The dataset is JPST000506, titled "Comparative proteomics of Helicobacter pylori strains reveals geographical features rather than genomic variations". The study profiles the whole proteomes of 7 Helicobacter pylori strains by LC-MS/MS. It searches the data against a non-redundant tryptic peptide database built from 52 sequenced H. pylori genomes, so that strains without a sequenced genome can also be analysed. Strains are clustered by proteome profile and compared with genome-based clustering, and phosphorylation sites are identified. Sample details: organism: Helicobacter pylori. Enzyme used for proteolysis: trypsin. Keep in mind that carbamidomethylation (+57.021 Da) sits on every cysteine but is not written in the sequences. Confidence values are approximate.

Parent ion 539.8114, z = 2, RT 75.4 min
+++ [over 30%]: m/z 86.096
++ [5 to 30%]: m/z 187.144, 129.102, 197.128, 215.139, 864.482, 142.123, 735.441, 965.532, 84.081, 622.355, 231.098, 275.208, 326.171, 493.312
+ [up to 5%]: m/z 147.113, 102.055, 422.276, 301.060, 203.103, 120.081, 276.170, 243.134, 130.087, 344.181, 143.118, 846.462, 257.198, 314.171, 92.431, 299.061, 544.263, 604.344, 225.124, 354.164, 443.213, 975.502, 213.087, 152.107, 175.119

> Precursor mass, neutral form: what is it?
Neutral mass = 2 × (m/z − 1.00728) = 1077.608 Da.

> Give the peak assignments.
86.096 [imm. L/I], 187.144 [a2], 129.102 [y1-H2O], 197.128 [b2-H2O], 215.139 [b2], 864.482 [y7], 735.441 [y6], 965.532 [y8], 84.081 [imm. K-NH3], 622.355 [y5], 231.098 [int(TE)], 275.208 [y2], 326.171 [b3-H2O], 493.312 [y4], 147.113 [y1], 102.055 [imm. E], 422.276 [y3], 203.103 [int(TE-CO)], 120.081 [imm. F], 276.170 [int(FK)], 243.134 [int(EI)], 130.087 [y1-NH3], 344.181 [b3], 257.198 [y2-H2O], 314.171 [int(IEA)], 604.344 [y5-H2O], 225.124 [int(EI-H2O)], 443.213 [int(EIEA)], 213.087 [int(TE-H2O)]

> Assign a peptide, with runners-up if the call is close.
ITEIEAFKK [very strong]

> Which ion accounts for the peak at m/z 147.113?
The signal at m/z 147.113 corresponds to y1, namely the last residue (K), charge 1+.